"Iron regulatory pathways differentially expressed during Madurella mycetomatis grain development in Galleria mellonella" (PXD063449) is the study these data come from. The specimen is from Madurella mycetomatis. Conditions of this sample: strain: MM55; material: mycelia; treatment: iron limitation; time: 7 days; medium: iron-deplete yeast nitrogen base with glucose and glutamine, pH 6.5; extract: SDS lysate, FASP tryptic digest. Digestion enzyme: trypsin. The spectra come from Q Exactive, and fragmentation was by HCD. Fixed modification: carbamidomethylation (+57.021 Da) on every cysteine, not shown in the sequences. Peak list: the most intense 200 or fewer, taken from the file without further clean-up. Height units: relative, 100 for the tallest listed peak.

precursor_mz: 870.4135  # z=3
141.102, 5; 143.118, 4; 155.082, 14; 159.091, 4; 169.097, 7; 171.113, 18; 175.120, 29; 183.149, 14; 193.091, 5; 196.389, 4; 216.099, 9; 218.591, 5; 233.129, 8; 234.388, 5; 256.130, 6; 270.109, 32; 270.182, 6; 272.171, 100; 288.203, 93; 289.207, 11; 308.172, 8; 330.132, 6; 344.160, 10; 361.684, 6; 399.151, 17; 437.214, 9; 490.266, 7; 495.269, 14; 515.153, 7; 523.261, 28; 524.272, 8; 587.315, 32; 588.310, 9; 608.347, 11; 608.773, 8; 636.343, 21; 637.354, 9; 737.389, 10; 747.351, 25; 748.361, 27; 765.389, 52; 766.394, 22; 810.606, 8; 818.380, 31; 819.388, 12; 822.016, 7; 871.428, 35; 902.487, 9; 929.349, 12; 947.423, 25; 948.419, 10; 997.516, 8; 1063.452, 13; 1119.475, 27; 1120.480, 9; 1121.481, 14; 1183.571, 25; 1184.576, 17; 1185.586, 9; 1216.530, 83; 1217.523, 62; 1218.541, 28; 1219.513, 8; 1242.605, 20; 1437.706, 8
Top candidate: NTLGHIEPYTGPLPGDEACPSDLR
Reliability: near certain, 99%
Chemical formula: C112H173N31O39S
Mass error: -1.6 ppm
Explained intensity: 67%
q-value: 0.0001
Species: Madurella mycetomatis
Measured neutral mass: 2608.219 Da
Ions assigned:
143.118,int. LG-CO
155.082,int. GP
171.113,int. LG
175.120,y(1)
216.099,b(2)
256.130,int. TGP
270.109,int. PGD
288.203,y(2)
289.207,y(2) M+1
308.172,int. LGH
399.151,int. PGDE
437.214,int. GHIE
490.266,y(4)
495.269,a(5)
523.261,b(5)
587.315,y(5)
608.347,a(6)
608.773,y(11)^2+
636.343,b(6)
747.351,y(6)
748.361,b(7)-NH3
765.389,b(7)
766.394,b(7) M+1
818.380,y(7)
819.388,y(7) M+1
947.423,y(8)
948.419,y(8) M+1
1119.475,y(10)
1120.480,y(10) M+1
1183.571,b(11)
1184.576,b(11) M+1
1185.586,b(11) M+2
1216.530,y(11)
1217.523,y(11) M+1